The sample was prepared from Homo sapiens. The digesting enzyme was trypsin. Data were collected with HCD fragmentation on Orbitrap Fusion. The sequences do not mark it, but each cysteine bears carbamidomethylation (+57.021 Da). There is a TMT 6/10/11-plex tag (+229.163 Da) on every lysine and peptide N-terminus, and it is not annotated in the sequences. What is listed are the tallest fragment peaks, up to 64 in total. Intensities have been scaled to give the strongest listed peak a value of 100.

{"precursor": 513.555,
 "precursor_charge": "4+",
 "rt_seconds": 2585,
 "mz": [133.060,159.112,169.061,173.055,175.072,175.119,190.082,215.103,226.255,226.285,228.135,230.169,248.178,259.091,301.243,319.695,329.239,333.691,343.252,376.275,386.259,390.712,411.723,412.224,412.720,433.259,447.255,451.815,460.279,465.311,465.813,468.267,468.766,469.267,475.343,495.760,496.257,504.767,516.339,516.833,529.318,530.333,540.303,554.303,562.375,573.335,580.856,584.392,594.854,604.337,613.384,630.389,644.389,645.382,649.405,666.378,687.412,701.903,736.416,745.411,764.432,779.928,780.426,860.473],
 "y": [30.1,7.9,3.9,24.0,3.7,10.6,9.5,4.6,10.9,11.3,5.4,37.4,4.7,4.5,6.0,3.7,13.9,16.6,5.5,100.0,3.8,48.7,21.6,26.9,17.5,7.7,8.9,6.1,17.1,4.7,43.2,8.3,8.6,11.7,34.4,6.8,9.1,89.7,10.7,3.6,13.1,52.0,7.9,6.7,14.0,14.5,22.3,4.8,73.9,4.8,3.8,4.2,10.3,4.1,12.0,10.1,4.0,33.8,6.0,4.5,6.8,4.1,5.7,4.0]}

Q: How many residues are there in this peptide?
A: Number of residues: 12.

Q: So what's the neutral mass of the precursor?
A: 2050.191 Da, obtained as 4 × (m/z − 1.00728).

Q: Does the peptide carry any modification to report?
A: No reportable modification.

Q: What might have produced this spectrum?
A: VMIKEEVDSSVK (confidence 99%)

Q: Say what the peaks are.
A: 376.275: y1 | 475.343: y2 | 562.375: y3 | 649.405: y4 | 764.432: y5 | 329.239: b1 | 460.279: b2 | 465.813: b4++ | 530.333: b5++ | 594.854: b6++ | 644.389: b7++ | 701.903: b8++ | 745.411: b9++ | 736.416: b9-H2O++ | 779.928: b10-H2O++ | 780.426: b10-NH3++ | 301.243: a1 | 175.072: internal SS | 215.103: internal VD | 259.091: internal EE | 230.169: intact tag